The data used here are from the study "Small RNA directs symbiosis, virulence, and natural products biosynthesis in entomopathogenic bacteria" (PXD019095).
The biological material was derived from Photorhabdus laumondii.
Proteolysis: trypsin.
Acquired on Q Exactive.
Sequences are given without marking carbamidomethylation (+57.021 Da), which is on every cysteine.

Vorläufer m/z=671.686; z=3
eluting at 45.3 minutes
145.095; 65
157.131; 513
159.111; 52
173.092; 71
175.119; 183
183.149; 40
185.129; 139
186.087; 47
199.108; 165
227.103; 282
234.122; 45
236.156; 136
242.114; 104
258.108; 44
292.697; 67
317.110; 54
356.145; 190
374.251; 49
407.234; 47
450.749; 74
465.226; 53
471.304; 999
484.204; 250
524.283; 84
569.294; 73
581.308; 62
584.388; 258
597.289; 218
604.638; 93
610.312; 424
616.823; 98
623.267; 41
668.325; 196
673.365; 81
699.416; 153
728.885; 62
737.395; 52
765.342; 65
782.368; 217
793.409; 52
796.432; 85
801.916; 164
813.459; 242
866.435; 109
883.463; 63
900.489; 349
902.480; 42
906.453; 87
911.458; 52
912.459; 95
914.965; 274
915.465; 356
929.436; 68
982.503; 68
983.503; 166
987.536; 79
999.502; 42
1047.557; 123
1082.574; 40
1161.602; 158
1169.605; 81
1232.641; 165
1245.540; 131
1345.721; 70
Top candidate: ALPEEQLANFSNDIPAKR
P(correct): 0.99
Molecular formula: C88H141N25O29; Calculated mass: 2012.0327 Da; Backbone bonds with an ion: 15 of 17; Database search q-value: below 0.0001; Precursor neutral mass: 2012.036 Da
Matched peaks:
| m/z | ion |
|---|---|
| 157.131 | a2 |
| 175.119 | y1 |
| 185.129 | b2 |
| 186.087 | internal AN |
| 199.108 | internal PE-CO |
| 227.103 | internal PE |
| 236.156 | y4++ |
| 258.108 | internal EQ |
| 292.697 | y5++ |
| 317.110 | internal SND |
| 356.145 | internal PEE |
| 374.251 | y3 |
| 407.234 | y7++ |
| 450.749 | y8++ |
| 471.304 | y4 |
| 484.204 | internal PEEQ |
| 524.283 | y9++ |
| 581.308 | y10++ |
| 584.388 | y5 |
| 597.289 | internal PEEQL |
| 610.312 | y16+++ |
| 616.823 | y11++ |
| 668.325 | b6 |
| 673.365 | y12++ |
| 699.416 | y6 |
| 728.885 | y13-NH3++ |
| 737.395 | y13++ |
| 793.409 | y14-NH3++ |
| 796.432 | y7-NH3 |
| 801.916 | y14++ |
| 813.459 | y7 |
| 866.435 | y15++ |
| 883.463 | y8-NH3 |
| 900.489 | y8 |
| 906.453 | y16-NH3++ |
| 911.458 | b17-NH3++ |
| 914.965 | y16++ |
| 915.465 | y16++ isotope |
| 1047.557 | y9 |
| 1161.602 | y10 |
| 1232.641 | y11 |
| 1345.721 | y12 |